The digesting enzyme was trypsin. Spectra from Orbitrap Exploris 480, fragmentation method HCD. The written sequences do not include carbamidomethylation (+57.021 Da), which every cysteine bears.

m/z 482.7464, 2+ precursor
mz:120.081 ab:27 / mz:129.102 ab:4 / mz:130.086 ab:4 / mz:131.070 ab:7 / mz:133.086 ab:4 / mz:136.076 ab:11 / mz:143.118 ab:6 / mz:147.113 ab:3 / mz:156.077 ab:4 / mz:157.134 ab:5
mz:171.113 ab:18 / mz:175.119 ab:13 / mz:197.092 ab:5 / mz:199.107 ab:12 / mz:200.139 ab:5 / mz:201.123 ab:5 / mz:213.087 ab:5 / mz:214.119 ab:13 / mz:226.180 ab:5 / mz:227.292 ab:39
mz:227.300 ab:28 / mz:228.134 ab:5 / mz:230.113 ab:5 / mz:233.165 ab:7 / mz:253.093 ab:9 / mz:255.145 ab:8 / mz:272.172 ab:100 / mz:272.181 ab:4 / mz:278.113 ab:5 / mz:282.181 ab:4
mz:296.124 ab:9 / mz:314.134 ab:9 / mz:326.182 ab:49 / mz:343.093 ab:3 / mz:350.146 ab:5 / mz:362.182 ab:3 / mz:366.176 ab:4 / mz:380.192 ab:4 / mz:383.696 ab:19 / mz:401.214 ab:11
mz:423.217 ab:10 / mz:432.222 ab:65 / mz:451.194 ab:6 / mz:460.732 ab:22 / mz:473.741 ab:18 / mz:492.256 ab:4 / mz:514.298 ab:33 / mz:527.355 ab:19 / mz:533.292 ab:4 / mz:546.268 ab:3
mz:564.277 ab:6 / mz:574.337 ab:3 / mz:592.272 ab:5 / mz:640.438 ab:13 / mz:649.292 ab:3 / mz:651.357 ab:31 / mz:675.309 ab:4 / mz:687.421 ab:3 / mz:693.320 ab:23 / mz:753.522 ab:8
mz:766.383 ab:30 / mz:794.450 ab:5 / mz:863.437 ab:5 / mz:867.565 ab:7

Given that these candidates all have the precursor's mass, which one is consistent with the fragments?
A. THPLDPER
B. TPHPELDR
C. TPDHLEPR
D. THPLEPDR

Answer: C (TPDHLEPR). b and y ions with a match: 5 for A, 6 for B, 15 for C and 3 for D.

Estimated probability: 99%
Peaks accounted for: 171.113 a2; 175.119 y1; 199.107 b2; 213.087 internal PD; 253.093 internal DH; 255.145 y2-NH3; 272.172 y2; 296.124 b3-H2O; 314.134 b3; 326.182 y5++; 350.146 internal PDH; 362.182 internal HLE-H2O; 366.176 internal DHL; 380.192 internal HLE; 383.696 y6++; 401.214 y3; 423.217 y7-H2O++; 432.222 y7++; 451.194 b4; 473.741 precursor-H2O++; 514.298 y4; 546.268 b5-H2O; 564.277 b5; 592.272 internal PDHLE; 651.357 y5; 675.309 b6-H2O; 693.320 b6; 766.383 y6; 863.437 y7